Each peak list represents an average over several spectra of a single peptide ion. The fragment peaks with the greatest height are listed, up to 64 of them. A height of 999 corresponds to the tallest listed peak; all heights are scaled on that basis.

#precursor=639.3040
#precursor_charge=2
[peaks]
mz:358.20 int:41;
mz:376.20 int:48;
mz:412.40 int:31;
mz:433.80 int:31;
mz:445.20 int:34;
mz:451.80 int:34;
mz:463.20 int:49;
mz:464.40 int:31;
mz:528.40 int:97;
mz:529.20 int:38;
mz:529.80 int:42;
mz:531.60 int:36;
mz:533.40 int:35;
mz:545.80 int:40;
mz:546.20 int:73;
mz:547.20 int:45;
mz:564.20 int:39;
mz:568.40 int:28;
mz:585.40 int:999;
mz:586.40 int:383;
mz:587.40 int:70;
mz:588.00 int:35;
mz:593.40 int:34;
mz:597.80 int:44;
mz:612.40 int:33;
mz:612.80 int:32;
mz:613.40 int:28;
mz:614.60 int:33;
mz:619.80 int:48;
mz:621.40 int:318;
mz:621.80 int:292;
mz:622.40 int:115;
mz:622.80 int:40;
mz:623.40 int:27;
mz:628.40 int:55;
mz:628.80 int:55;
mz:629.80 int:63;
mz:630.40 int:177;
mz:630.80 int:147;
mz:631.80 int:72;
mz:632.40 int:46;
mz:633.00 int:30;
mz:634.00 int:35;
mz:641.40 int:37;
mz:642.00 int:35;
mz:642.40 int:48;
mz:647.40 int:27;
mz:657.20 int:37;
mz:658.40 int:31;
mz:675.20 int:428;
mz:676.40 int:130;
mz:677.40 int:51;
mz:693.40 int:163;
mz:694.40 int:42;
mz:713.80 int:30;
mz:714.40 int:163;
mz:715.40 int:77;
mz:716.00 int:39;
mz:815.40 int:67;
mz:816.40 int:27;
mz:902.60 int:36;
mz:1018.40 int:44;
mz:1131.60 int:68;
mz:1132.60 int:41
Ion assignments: {"y5": 585.40, "y6 +E": 714.40, "y7 +T": 815.40, "y8 +S": 902.60, "b3 +Q(pyro)TY": 376.20, "b4 +S": 463.20, "b5 +T": 564.20, "b6 +E": 693.40, "b9 +PNN": 1018.40, "b10 +L": 1131.60, "y5-NH3": 568.40, "b3-H2O": 358.20, "b4-H2O": 445.20, "b5-H2O": 546.20, "p-H2O(2+)": 630.40, "y5 13C": 586.40, "b6 13C": 694.40, "y6 13C": 715.40, "y7 13C": 816.40, "b10 13C": 1132.60}
Peptide call: Q(pyro)TYSTEPNNLK
ID confidence: 99%
Theoretical neutral mass: 1276.5935 Da | Matched intensity: 46% | Bond coverage: 6 of 10 | Residues the ladder does not order: Q1-Y3, P7-N9

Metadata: This sample is of Danio rerio origin. For these spectra the fragmentation method was CID. Fragments were measured at unit resolution, so match them within 0.5 m/z.